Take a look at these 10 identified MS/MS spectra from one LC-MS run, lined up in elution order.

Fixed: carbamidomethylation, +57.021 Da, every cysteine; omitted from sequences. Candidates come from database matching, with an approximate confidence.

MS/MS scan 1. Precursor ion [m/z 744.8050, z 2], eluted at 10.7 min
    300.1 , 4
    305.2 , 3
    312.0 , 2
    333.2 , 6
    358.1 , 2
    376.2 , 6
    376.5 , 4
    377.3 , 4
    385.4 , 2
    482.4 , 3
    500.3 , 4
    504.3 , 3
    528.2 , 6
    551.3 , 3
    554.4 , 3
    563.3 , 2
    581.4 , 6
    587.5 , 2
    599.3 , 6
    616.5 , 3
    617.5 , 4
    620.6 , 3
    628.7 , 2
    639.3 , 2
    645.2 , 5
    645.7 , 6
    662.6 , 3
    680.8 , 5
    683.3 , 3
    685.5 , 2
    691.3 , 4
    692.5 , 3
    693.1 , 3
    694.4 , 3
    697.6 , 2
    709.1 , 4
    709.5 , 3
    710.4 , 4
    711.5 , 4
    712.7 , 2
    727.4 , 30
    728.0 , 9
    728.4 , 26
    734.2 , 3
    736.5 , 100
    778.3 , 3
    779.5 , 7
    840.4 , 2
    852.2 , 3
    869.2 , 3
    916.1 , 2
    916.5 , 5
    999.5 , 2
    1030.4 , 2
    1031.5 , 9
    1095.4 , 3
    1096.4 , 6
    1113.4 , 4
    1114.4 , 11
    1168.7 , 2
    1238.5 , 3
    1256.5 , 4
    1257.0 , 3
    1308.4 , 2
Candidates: {"EAEEDHSAEDAASK": "99%"}
Explained intensity: 10% | Bond coverage: 6 of 13 | Neutral mass: 1487.595 Da | Order not fixed by the main ion series: E1-E4, D5-H6, E9-D10, A12-K14
Peak annotations: 305.2 (y3); 376.2 (y4); 691.3 (y7); 778.3 (y8); 1030.4 (y10); 869.2 (b8); 1113.4 (b10); 358.1 (y4-H2O); 312.0 (b3-H2O); 693.1 (b6-H2O); 1095.4 (b10-H2O); 683.3 (a6)

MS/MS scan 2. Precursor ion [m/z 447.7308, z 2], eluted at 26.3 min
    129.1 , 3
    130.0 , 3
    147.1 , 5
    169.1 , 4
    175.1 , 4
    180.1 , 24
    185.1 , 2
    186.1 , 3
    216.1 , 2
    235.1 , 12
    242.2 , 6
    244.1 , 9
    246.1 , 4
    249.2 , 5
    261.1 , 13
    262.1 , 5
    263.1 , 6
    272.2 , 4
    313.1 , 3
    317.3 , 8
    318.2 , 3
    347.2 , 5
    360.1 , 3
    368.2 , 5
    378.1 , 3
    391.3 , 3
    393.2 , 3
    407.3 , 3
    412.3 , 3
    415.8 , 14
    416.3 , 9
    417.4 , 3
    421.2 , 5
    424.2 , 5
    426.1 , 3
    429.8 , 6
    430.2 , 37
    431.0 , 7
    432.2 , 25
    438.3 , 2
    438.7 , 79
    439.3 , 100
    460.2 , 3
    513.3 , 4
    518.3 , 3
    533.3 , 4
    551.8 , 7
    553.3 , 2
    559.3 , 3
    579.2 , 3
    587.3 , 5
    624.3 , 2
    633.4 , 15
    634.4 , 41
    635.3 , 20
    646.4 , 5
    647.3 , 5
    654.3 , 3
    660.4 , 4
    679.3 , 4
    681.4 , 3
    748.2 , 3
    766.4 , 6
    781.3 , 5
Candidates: {"LM(+15.99)TTDGLK": "99%"}
Explained intensity: 36% | Bond coverage: 7 of 7 | Neutral mass: 893.447 Da | Order not fixed by the main ion series: none
Peak annotations: 147.1 (y1); 317.3 (y3); 432.2 (y4); 533.3 (y5); 634.4 (y6); 781.3 (y7); 261.1 (b2); 635.3 (b6); 129.1 (y1-H2O); 242.2 (y2-H2O); 244.1 (b2-NH3); 438.7 (prec-H2O^2+)

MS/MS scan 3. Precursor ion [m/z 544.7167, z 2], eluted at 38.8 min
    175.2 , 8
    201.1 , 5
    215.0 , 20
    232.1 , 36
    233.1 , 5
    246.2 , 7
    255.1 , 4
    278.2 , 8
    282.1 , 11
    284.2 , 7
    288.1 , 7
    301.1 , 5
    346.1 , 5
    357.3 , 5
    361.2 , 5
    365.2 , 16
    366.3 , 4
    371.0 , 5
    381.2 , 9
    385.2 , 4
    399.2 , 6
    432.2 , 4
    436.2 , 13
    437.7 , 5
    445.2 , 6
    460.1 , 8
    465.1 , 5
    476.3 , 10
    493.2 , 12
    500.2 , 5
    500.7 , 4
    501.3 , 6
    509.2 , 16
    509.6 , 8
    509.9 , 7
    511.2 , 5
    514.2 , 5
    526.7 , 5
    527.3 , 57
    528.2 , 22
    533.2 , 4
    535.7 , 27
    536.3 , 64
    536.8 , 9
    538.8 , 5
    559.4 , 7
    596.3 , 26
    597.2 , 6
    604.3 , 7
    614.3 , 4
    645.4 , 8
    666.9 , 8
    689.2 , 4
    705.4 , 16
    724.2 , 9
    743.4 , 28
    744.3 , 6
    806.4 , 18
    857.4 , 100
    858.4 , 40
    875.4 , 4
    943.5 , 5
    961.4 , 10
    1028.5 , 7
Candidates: {"ACNFCASMK": "99%"}
Explained intensity: 47% | Bond coverage: 7 of 8 | Neutral mass: 1087.419 Da | Order not fixed by the main ion series: M8-K9
Peak annotations: 278.2 (y2); 365.2 (y3); 436.2 (y4); 596.3 (y5); 743.4 (y6); 857.4 (y7); 509.2 (y8^2+); 232.1 (b2); 346.1 (b3); 493.2 (b4); 724.2 (b6); 215.0 (b2-NH3); 476.3 (b4-NH3); 535.7 (prec-H2O^2+); 366.3 (y3 isotope); 597.2 (y5 isotope); 744.3 (y6 isotope); 858.4 (y7 isotope)

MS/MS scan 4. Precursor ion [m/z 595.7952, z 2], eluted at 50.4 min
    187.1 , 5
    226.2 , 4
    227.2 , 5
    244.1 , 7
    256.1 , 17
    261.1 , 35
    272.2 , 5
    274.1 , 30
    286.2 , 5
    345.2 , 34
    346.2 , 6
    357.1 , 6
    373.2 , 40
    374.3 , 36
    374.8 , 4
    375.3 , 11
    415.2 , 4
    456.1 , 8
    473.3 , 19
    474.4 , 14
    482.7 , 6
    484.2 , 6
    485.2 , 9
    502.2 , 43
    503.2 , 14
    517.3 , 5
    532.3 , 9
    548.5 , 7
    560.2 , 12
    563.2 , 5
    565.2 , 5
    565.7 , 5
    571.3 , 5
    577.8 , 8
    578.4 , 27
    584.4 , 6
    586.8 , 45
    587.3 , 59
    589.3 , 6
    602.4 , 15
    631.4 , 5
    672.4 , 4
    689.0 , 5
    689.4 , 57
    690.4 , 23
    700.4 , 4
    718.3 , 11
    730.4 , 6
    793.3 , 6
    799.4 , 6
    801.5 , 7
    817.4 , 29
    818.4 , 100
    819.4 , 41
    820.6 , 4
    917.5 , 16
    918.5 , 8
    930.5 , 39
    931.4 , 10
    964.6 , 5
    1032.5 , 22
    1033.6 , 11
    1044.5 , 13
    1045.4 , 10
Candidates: {"ASDVESEVLNK": "99%"}
Explained intensity: 76% | Bond coverage: 10 of 10 | Neutral mass: 1189.576 Da | Order not fixed by the main ion series: none
Peak annotations: 261.1 (y2); 374.3 (y3); 473.3 (y4); 602.4 (y5); 689.4 (y6); 818.4 (y7); 917.5 (y8); 1032.5 (y9); 560.2 (y10^2+); 274.1 (b3); 373.2 (b4); 502.2 (b5); 589.3 (b6); 718.3 (b7); 817.4 (b8); 930.5 (b9); 1044.5 (b10); 244.1 (y2-NH3); 357.1 (y3-NH3); 584.4 (y5-H2O); 672.4 (y6-NH3); 801.5 (y7-NH3); 256.1 (b3-H2O); 484.2 (b5-H2O); 571.3 (b6-H2O); 700.4 (b7-H2O); 799.4 (b8-H2O); 345.2 (y6^2+ or a4); 586.8 (prec-H2O^2+); 503.2 (b5 isotope); 690.4 (y6 isotope); 819.4 (y7 isotope); 918.5 (y8 isotope); 931.4 (b9 isotope); 1033.6 (y9 isotope); 1045.4 (b10 isotope)

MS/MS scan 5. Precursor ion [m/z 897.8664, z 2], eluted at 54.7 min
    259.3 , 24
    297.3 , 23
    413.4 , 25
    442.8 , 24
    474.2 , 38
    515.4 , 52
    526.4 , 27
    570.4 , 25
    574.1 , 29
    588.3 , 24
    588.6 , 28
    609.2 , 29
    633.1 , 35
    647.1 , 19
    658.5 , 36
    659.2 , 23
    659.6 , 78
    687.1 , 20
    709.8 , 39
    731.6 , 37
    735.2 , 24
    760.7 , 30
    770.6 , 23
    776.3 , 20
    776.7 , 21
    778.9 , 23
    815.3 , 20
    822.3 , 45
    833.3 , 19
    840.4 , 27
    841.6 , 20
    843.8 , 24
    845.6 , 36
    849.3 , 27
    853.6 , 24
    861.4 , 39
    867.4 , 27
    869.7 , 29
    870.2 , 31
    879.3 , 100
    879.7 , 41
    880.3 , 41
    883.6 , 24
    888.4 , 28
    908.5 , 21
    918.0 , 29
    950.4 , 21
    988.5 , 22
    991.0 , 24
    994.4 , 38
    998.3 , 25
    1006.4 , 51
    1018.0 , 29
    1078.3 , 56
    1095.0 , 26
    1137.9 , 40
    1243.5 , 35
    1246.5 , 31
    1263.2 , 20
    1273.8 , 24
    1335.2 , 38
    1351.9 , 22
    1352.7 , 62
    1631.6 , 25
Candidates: {"WGAQCNQCDCPALSK": "90%"}
Explained intensity: 16% | Bond coverage: 5 of 14 | Neutral mass: 1793.718 Da | Order not fixed by the main ion series: W1-G2, A3-Q4, C5-N6, C8-C10, P11-K15
Peak annotations: 515.4 (y5); 950.4 (y8); 1078.3 (y9); 1352.7 (y11); 776.7 (y13^2+); 845.6 (b7); 297.3 (b3-H2O); 988.5 (b8-NH3); 1631.6 (b14-NH3)

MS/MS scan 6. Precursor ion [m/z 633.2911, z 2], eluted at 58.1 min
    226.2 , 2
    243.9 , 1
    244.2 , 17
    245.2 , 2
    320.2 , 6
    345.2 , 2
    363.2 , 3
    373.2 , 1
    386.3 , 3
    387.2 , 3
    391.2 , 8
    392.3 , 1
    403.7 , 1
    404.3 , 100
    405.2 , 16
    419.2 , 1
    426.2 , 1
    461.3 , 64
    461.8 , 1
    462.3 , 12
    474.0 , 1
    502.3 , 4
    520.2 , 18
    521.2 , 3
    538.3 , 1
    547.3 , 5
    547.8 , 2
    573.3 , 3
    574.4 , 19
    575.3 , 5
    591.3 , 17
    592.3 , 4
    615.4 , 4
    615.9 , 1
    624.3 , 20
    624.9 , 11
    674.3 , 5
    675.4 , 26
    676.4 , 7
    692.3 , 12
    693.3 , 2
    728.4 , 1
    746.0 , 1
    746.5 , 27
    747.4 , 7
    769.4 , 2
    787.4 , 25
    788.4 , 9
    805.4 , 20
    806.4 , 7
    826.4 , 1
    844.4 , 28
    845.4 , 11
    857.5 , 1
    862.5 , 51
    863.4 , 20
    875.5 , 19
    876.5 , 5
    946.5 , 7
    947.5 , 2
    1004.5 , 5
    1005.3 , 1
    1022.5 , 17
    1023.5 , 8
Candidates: {"GDFAEATIGCPK": "99%"}
Explained intensity: 93% | Bond coverage: 9 of 11 | Neutral mass: 1264.568 Da | Order not fixed by the main ion series: G1-D2, P11-K12
Peak annotations: 244.2 (y2); 404.3 (y3); 461.3 (y4); 574.4 (y5); 675.4 (y6); 746.5 (y7); 875.5 (y8); 946.5 (y9); 547.3 (y10^2+); 320.2 (b3); 391.2 (b4); 520.2 (b5); 591.3 (b6); 692.3 (b7); 805.4 (b8); 862.5 (b9); 1022.5 (b10); 386.3 (y3-H2O); 387.2 (y3-NH3); 502.3 (b5-H2O); 573.3 (b6-H2O); 674.3 (b7-H2O); 787.4 (b8-H2O); 844.4 (b9-H2O); 1004.5 (b10-H2O); 363.2 (a4); 624.3 (prec-H2O^2+); 392.3 (b4 isotope); 405.2 (y3 isotope); 521.2 (b5 isotope); 575.3 (y5 isotope); 592.3 (b6 isotope); 676.4 (y6 isotope); 693.3 (b7 isotope); 747.4 (y7 isotope); 788.4 (b8-H2O isotope); 806.4 (b8 isotope); 845.4 (b9-H2O isotope); 863.4 (b9 isotope); 876.5 (y8 isotope); 947.5 (y9 isotope); 1005.3 (b10-H2O isotope); 1023.5 (b10 isotope)

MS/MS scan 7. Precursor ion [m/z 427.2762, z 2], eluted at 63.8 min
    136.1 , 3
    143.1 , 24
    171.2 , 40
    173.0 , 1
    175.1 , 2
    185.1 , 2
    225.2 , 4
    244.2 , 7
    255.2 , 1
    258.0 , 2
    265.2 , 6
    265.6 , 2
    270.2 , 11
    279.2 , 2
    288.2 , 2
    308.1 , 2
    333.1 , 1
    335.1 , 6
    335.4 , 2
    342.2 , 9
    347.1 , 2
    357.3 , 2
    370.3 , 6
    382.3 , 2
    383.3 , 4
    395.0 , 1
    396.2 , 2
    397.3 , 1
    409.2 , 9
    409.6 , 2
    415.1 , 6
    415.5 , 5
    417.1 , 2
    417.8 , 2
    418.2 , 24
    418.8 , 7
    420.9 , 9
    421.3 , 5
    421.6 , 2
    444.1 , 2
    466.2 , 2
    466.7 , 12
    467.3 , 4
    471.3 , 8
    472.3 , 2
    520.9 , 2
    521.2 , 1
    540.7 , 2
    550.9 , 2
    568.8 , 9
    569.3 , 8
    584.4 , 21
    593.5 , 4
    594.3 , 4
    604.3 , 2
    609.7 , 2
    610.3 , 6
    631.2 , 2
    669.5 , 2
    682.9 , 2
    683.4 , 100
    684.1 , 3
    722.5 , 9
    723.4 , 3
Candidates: {"AVVINLPK": "99%"}
Explained intensity: 60% | Bond coverage: 5 of 7 | Neutral mass: 852.538 Da | Order not fixed by the main ion series: A1-V2, P7-K8
Peak annotations: 244.2 (y2); 357.3 (y3); 471.3 (y4); 584.4 (y5); 683.4 (y6); 342.2 (y6^2+); 171.2 (b2); 270.2 (b3); 383.3 (b4); 610.3 (b6); 593.5 (b6-NH3); 143.1 (a2); 418.2 (prec-H2O^2+); 472.3 (y4 isotope)

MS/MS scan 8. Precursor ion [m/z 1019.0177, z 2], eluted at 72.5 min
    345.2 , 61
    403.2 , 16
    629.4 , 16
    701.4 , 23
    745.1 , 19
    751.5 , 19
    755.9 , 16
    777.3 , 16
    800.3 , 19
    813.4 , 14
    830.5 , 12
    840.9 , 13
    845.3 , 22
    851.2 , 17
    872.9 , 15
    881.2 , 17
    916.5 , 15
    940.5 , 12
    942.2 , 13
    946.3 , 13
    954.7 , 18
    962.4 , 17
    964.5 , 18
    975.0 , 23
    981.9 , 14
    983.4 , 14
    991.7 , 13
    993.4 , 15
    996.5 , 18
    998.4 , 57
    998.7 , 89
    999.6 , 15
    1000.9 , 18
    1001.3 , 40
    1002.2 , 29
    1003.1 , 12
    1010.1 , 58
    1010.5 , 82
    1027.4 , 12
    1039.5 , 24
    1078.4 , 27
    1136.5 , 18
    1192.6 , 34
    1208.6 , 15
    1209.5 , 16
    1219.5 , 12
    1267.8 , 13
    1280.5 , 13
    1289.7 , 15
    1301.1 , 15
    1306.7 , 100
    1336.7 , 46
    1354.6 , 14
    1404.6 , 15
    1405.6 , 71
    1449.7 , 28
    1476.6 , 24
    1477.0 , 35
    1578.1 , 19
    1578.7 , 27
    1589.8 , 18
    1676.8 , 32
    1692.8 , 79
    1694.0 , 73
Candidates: {"YLGNLAVNGHPAELGADPTK": "99%"}
Explained intensity: 49% | Bond coverage: 12 of 19 | Neutral mass: 2036.021 Da | Order not fixed by the main ion series: Y1-L2, G3-N4, G9-H10, G15-D17, P18-K20
Peak annotations: 345.2 (y3); 701.4 (y7); 830.5 (y8); 998.7 (y10); 1192.6 (y12); 1306.7 (y13); 1405.6 (y14); 1477.0 (y15); 1589.8 (y16); 881.2 (y18^2+); 845.3 (b8); 1039.5 (b10); 1136.5 (b11); 1336.7 (b13); 1449.7 (b14); 1692.8 (b17); 813.4 (y8-NH3); 1010.1 (prec-H2O^2+); 999.6 (y10 isotope); 1694.0 (b17 isotope)

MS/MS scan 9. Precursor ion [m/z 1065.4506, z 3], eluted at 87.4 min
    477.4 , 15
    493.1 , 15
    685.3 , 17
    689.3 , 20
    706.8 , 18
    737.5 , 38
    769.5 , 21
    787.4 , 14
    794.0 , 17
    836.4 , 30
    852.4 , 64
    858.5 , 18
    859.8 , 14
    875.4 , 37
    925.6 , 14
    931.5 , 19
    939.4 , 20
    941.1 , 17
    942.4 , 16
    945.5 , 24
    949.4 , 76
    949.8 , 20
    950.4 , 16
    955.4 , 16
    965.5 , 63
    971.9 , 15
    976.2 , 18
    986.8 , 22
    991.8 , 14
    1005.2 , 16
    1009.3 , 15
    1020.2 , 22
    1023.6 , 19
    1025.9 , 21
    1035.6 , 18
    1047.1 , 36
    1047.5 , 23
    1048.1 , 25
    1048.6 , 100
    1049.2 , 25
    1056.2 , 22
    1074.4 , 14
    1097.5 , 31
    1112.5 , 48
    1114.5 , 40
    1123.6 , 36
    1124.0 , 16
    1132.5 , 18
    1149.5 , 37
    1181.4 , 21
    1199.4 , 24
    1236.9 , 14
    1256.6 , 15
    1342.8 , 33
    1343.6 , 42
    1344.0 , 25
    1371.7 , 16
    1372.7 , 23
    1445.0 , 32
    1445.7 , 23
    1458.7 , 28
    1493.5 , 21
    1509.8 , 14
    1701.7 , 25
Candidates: {"AGACSTCAGIVTSGTVDQSDGSFLDEDQM(+15.99)AK": "99%"}
Explained intensity: 45% | Bond coverage: 13 of 30 | Neutral mass: 3193.330 Da | Order not fixed by the main ion series: A1-G9, S13-V16, G21-S22, E26-K31
Peak annotations: 737.5 (y6); 852.4 (y7); 965.5 (y8); 1112.5 (y9); 1256.6 (y11); 1371.7 (y12); 1458.7 (y13); 794.0 (y14^2+); 1701.7 (y15); 1023.6 (y19^2+); 1074.4 (y20^2+); 1123.6 (y21^2+); 836.4 (b9); 949.4 (b10); 1048.6 (b11); 1149.5 (b12); 942.4 (y17-H2O^2+); 1114.5 (y21-H2O^2+); 931.5 (b10-H2O); 1342.8 (b27-H2O^2+)

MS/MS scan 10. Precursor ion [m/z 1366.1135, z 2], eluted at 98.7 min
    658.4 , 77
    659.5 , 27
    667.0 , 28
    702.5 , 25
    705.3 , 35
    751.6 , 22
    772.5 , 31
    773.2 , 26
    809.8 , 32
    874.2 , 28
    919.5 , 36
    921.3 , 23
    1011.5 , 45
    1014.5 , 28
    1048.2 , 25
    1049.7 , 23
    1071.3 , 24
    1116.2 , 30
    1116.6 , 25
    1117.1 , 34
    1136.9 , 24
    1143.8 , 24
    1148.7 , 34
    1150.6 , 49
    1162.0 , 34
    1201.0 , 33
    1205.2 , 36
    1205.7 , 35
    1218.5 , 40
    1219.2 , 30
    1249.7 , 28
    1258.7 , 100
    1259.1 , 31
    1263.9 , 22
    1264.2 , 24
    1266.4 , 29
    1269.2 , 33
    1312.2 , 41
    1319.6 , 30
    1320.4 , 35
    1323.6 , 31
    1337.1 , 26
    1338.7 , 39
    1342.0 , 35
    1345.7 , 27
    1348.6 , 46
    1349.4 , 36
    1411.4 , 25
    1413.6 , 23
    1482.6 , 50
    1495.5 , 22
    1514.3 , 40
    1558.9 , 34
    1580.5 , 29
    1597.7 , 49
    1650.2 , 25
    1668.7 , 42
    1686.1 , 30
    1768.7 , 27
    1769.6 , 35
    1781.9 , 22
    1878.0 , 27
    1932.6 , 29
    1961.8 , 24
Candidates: {"DGSAVAPSDYTANYGTLEFNPGEVEK": "90%"}
Explained intensity: 19% | Bond coverage: 8 of 25 | Neutral mass: 2730.212 Da | Order not fixed by the main ion series: D1-A4, V5-A6, P7-Y10, T11-N13, G15-E18, P21-K26
Peak annotations: 658.4 (y6); 772.5 (y7); 919.5 (y8); 1319.6 (y12); 1482.6 (y13); 1768.7 (y16); 1116.2 (y20^2+); 1201.0 (y22^2+); 1249.7 (b13); 659.5 (y6 isotope); 1769.6 (y16 isotope)

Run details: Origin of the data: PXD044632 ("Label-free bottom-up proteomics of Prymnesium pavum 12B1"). Sample from Prymnesium parvum. Recorded for this sample: strain: 12B1; material: lyophilized cell pellet; extract: tryptic peptides (urea/SDS lysate). The proteins underwent trypsin digestion. Measured on Orbitrap Fusion (CID). MS2 resolution: low (0.5 m/z tolerance).